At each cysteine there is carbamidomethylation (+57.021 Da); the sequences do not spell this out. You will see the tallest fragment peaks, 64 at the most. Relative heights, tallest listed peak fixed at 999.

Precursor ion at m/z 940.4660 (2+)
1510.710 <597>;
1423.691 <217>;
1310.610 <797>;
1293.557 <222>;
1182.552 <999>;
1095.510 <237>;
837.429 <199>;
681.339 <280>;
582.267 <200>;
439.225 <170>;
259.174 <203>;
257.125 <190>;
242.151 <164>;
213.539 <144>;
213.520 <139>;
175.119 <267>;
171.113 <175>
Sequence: LGAQSLQSEEGVVFMER
Estimated confidence: almost certain, 99%
Mods: none
Elemental formula: C80H130N22O28S
Error: +1.5 ppm
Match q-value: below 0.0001
From protein: RNA polymerase-binding protein RbpA (NMQ05_09140, A0ACD4BAW0)
Protein positions: 11-27
Measured neutral mass: 1878.917 Da
Order taken from the database: L1-G2, G11-V12, F14-E16
Peak labels:
* 171.113 = b2
* 175.119 = y1
* 242.151 = b3
* 257.125 = GAQ internal
* 439.225 = b5-18
* 582.267 = y4
* 681.339 = y5
* 837.429 = y7
* 1095.510 = y9
* 1182.552 = y10
* 1293.557 = y11-17
* 1310.610 = y11
* 1423.691 = y12
* 1510.710 = y13

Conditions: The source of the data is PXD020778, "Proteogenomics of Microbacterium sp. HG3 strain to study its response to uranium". The sample derives from Microbacterium sp. Sample details: strain: HG3. Proteolysis was carried out with trypsin. Mass spectrometer used: Q Exactive HF.